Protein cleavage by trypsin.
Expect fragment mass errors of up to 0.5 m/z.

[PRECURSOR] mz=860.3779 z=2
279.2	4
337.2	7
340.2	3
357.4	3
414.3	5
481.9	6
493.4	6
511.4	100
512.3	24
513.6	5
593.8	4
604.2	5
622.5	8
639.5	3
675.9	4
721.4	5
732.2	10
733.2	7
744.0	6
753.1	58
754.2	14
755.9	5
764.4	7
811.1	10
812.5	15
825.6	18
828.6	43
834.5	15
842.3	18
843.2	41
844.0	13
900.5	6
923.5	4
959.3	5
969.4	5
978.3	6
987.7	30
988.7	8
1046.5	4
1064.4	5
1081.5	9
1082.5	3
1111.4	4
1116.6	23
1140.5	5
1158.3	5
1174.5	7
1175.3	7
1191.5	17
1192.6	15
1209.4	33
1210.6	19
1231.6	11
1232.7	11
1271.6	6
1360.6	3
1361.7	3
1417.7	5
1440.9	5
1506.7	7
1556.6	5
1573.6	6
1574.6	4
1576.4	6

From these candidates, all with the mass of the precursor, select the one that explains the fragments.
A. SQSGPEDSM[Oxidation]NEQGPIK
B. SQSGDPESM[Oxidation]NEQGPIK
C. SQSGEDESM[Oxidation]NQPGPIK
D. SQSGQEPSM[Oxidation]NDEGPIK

C
Matched b and y ions by option: 6 for A, 6 for B, 16 for C and 7 for D.

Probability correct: 0.99
Labelled peaks: y3 357.4; y4 414.3; y5 511.4; y6 639.5; y8 900.5; y9 987.7; y10 1116.6; y11 1231.6; y12 1360.6; y13 1417.7; y14^2 753.1; b6 604.2; b10 1081.5; b11 1209.4; b15 1573.6; y3-NH3 340.2; y5-H2O 493.4; y6-NH3 622.5; b10-NH3 1064.4; b11-H2O 1191.5; b15-NH3 1556.6; y5 13C 512.3; y9 13C 988.7; b10 13C 1082.5; b11-H2O 13C 1192.6; b11 13C 1210.6; y12 13C 1361.7; b15 13C 1574.6